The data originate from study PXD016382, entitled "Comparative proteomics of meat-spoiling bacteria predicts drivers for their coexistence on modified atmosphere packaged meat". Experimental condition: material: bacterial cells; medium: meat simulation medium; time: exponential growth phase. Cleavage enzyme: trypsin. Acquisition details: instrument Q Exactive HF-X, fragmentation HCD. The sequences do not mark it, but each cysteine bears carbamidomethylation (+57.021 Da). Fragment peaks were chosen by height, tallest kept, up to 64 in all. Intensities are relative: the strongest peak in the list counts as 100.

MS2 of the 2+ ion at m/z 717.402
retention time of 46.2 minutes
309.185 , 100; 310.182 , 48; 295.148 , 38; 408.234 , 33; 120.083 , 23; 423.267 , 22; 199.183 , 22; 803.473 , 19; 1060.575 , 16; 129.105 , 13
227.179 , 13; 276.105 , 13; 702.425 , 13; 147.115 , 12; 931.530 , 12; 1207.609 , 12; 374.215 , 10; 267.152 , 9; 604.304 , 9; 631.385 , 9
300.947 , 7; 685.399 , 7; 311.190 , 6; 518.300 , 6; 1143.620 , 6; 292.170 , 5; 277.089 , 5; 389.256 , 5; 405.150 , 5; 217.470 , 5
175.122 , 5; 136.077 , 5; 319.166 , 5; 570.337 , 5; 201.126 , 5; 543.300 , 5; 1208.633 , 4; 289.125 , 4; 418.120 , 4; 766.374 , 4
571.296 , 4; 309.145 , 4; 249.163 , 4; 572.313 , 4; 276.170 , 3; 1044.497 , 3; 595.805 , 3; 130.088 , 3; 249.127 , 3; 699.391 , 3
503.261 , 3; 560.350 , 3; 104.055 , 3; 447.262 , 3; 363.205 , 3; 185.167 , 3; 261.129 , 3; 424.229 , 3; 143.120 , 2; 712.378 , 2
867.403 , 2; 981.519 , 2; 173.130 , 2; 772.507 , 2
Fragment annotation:
104.055 → imm. M
175.122 → y1
199.183 → a2
227.179 → b2
276.170 → y2
374.215 → b3
389.256 → y3
405.150 → internal-M[+15.9949]EQ
503.261 → b4
518.300 → y4
572.313 → y10-CH4SO++
595.805 → y10-NH3++
604.304 → y10++
631.385 → y5
685.399 → y6-NH3
702.425 → y6
803.473 → y7
931.530 → y8
1060.575 → y9
1143.620 → y10-CH4SO
1207.609 → y10
Peptide call: LIM[+15.9949]EQTALELTR (good, 90%)
Chemical formula: C61H108N16O21S
Calculated mass: 1432.7596 Da
Bonds covered: 10 of 11
Taxon: Carnobacterium divergens
Residues whose order the peaks leave open: none